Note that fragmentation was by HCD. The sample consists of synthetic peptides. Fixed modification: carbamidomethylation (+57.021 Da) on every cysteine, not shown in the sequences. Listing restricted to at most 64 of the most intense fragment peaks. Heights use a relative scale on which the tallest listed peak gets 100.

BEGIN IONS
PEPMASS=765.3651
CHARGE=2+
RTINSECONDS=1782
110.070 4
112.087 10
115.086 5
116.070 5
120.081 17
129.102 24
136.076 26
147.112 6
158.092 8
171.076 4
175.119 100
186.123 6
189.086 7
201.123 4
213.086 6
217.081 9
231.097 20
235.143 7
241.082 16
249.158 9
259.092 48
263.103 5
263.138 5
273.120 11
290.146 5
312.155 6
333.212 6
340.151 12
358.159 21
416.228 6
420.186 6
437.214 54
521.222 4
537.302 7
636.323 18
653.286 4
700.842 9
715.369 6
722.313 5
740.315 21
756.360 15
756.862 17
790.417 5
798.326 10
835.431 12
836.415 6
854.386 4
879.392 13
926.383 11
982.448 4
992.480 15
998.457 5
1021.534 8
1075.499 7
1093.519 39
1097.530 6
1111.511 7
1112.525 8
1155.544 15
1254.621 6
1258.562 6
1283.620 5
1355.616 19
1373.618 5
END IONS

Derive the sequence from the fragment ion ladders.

The precursor ion (m/z 765.3651, charge 2+) has a neutral mass of 1528.716 Da.

Reading from the C-terminal end, the y series starts at water plus a proton (19.018):
y1 175.119: +156.101 = R
y2 290.146: +115.027 = D
y3 437.214: +147.068 = F
y5 653.286: +216.072 = a gap, perhaps D + T, or E + S
y6 740.315: +87.029 = S
From: last y ion; to: whole peptide (MH+); difference: 789.41 = residues left unassigned

From the N-terminus, the b series, with one proton (1.007) as its origin:
b2 259.092: +258.085 = tentatively E + E
b3 358.159: +99.067 = V
b4 521.222: +163.063 = Y
b6 790.417: +269.195 = a gap, perhaps L/I + R
b 1093.519: +303.102 = residues left unassigned
b 1355.616: +262.097 = a gap, perhaps D + F, or M + M
Subtracting water and the last b ion from MH+: 156.10 = R

From these steps alone: [258.085 Da]VY[269.195 Da]S[216.072 Da]FDR.

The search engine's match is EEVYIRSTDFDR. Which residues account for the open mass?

EE accounts for the 258.085 gap (calc. 258.085).
IR accounts for the 269.195 gap (calc. 269.185).
TD accounts for the 216.072 gap (calc. 216.075).
Total: 1528.716 Da calculated, 1528.716 Da from the precursor.

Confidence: 0.99
What each peak is: 175.119 y1; 290.146 y2; 437.214 y3; 653.286 y5; 740.315 y6; 636.323 y10^2; 700.842 y11^2; 259.092 b2; 358.159 b3; 521.222 b4; 790.417 b6; 1093.519 b9; 1355.616 b11; 158.092 y1-NH3; 273.120 y2-NH3; 420.186 y3-NH3; 722.313 y6-H2O; 879.392 y7-NH3; 992.480 y8-NH3; 1155.544 y9-NH3; 1254.621 y10-NH3; 241.082 b2-H2O; 340.151 b3-H2O; 1075.499 b9-H2O; 231.097 a2; 756.360 prec-H2O^2; 756.862 prec-NH3^2; 171.076 int. ST-H2O; 189.086 int. ST; 217.081 int. TD; 235.143 int. VY-CO; 263.103 int. DF; 263.138 int. VY; 112.087 Imm-R-NH3; 120.081 Imm-F; 136.076 Imm-Y